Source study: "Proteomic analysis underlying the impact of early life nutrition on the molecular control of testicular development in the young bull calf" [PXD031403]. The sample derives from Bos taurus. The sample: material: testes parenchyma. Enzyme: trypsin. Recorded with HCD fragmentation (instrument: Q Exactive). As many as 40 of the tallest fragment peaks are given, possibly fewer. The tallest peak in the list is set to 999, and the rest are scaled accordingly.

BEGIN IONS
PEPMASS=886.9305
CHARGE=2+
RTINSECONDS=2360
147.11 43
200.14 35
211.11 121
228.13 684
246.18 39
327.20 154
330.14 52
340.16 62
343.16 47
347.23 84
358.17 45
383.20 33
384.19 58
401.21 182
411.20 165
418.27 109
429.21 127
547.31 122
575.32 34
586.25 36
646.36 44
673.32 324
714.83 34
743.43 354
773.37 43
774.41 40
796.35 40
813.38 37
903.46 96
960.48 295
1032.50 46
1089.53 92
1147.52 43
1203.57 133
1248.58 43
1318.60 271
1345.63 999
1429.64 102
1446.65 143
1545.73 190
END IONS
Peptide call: VQVQDNEGC(+57.02)PVEATVK
Chance of being right: 99%
Runners-up: nothing close
Mods: carbamidomethylation on C9
Calculated monoisotopic mass: 1771.8411 Da
Precursor mass error: +3.0 ppm
Share of listed intensity explained: 58%
Bond coverage: 13 of 15
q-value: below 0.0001
Residues whose order the peaks leave open: V1-Q2, P10-V11
Fragment annotation: [(228.13, "b(2)+"), (743.43, "y(7)+"), (960.48, "y(9)+"), (1318.60, "y(12)+"), (1545.73, "y(14)+"), (327.20, "b(3)+"), (1446.65, "y(13)+"), (1203.57, "y(11)+"), (547.31, "y(5)+"), (211.11, "b(2)-NH3+"), (418.27, "y(4)+"), (1429.64, "y(13)-NH3+"), (903.46, "y(8)+"), (1089.53, "y(10)+"), (347.23, "y(3)+"), (343.16, "internal VQD"), (147.11, "y(1)+"), (773.37, "y(14)++"), (796.35, "b(7)-NH3+"), (246.18, "y(2)+"), (813.38, "b(7)+"), (200.14, "a(2)+"), (714.83, "y(13)-H2O++")]